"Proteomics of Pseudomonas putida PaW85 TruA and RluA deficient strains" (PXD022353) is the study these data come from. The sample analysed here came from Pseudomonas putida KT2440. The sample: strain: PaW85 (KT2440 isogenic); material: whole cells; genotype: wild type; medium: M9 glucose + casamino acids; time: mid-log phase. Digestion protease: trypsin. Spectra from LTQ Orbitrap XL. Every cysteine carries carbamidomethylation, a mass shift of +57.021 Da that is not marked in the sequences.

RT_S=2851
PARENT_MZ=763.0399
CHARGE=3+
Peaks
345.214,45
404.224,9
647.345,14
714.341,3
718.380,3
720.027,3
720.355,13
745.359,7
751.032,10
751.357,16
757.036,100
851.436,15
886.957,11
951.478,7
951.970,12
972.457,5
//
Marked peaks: y3 +PTK = 345.214 | y13²⁺ = 718.380 | y15²⁺ +HE = 851.436 | y16²⁺ +A = 886.957 | y17²⁺ +E = 951.478 | y20³⁺ +GAQ = 720.027 | parent-H2O³⁺ = 757.036
Sequence: EGAQEAHEAIRPSDVNTHPTK (prob. 90%)
Mods: none
Error: -0.4 ppm
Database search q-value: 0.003
From protein: DNA topoisomerase 1 (topA, Q88KZ9)
Location: 365-385
Protein's organism: Pseudomonas putida